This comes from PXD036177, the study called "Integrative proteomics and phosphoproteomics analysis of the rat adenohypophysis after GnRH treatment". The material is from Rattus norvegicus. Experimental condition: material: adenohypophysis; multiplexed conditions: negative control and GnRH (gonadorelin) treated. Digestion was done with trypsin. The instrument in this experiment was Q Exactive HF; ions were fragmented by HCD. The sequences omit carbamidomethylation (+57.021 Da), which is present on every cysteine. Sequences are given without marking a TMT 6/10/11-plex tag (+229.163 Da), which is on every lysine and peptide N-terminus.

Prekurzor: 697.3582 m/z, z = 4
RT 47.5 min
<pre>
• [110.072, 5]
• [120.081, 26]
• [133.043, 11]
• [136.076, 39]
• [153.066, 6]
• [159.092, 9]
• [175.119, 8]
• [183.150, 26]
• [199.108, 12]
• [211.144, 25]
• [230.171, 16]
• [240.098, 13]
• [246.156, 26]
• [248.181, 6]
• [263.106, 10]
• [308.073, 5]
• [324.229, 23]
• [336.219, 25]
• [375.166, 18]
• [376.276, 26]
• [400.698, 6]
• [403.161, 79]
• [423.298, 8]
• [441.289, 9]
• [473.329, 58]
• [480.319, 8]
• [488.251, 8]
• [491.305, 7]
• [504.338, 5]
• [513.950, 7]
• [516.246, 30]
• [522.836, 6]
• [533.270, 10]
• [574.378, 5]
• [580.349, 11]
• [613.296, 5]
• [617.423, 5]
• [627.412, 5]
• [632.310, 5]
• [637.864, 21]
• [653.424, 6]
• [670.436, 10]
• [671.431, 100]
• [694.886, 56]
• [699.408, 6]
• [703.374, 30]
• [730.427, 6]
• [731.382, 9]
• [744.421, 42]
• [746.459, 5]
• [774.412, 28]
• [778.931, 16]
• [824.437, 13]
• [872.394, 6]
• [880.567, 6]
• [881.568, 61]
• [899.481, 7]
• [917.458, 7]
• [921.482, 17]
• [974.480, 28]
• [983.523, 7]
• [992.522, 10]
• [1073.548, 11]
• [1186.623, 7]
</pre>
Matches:
  KICALDDNVCM(+15.99)AFAGLTADAR (very high, 99%)
Mods: oxidation on M11
Chemical formula: C112[13C]8H198N30[15N]2O37S3
Calculated monoisotopic mass: 2785.3967 Da
Intensity explained: 33%
Bonds covered: 13 of 20
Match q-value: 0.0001
What each peak is:
ion	m/z
imm(F)	120.081
imm(C(cam))	133.043
y1	175.119
intact tag	230.171
y2	246.156
y10-NH3^2	488.251
y5-NH3	516.246
b5^2	522.836
y5	533.270
b6^2	580.349
b7^2	637.864
b8^2	694.886
y7	703.374
b9^2	744.421
y8	774.412
b10^2	824.437
y9	921.482
y10	992.522